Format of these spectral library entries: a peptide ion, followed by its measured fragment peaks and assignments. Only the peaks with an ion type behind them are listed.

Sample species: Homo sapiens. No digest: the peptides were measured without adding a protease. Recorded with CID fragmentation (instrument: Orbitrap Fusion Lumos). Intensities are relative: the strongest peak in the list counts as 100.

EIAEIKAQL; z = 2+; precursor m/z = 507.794
201.087, 17% = AE internal;
215.139, 13% = a2;
225.123, 5% = b2-H2O;
243.134, 10% = b2;
260.160, 3% = y2;
296.160, 15% = b3-H2O;
314.171, 12% = b3;
328.198, 7% = KAQ internal;
331.198, 4% = y3;
371.227, 17% = EIK internal;
377.726, 3% = y7-H2O++;
386.731, 12% = y7++;
425.202, 56% = b4-H2O;
433.242, 10% = b8-H2O++;
441.282, 9% = y4-H2O;
442.267, 13% = y4-NH3;
443.213, 6% = b4;
459.292, 100% = y4;
538.287, 48% = b5-H2O;
555.352, 4% = y5-NH3;
556.299, 6% = b5;
572.376, 66% = y5;
701.419, 18% = y6;
737.420, 9% = b7-H2O;
772.456, 41% = y7;
865.477, 46% = b8-H2O;
883.495, 6% = b8
Reliability: fairly high

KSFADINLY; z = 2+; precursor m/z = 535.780
182.081, 22% = y1;
200.139, 1% = IN-CO internal;
228.134, 2% = IN internal;
295.165, 7% = y2;
341.217, 1% = INL internal;
363.202, 1% = b3;
388.700, 1% = b7++;
392.181, 3% = y3-NH3;
409.208, 6% = y3;
434.238, 5% = b4;
436.236, 1% = b8-H2O++;
436.732, 1% = b8-NH3++;
445.242, 16% = b8++;
456.244, 1% = DINL internal;
549.266, 9% = b5;
620.292, 2% = y5-NH3;
637.318, 1% = y5;
662.351, 17% = b6;
759.367, 1% = b7-NH3;
776.393, 26% = b7;
871.467, 3% = b8-H2O;
872.459, 2% = b8-NH3;
889.477, 100% = b8;
924.444, 1% = y8-H2O
Reliability: high

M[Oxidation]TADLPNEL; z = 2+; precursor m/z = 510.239
243.133, 3% = y2-H2O;
244.093, 1% = NE internal;
249.090, 2% = b2;
261.144, 1% = y2;
323.134, 3% = PNE-H2O internal;
341.145, 15% = PNE internal;
375.188, 2% = y3;
435.153, 4% = b4;
454.229, 9% = y4-H2O;
455.212, 22% = y4-NH3;
472.239, 94% = y4;
520.242, 2% = a5;
530.227, 29% = b5-H2O;
548.238, 100% = b5;
585.324, 3% = y5;
645.290, 3% = b6;
759.334, 12% = b7;
870.364, 4% = b8-H2O;
888.376, 47% = b8
Reliability: high

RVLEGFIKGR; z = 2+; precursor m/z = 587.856
481.277, 17% = b4-NH3;
498.303, 55% = b4;
660.382, 15% = y6-NH3;
677.409, 100% = y6;
685.373, 16% = b6-NH3;
702.394, 22% = b6;
787.481, 26% = a7;
806.450, 16% = y7;
815.478, 46% = b7;
919.532, 48% = y8;
943.566, 18% = b8;
982.583, 14% = b9-H2O;
1000.597, 22% = b9;
1018.605, 53% = y9
Reliability: high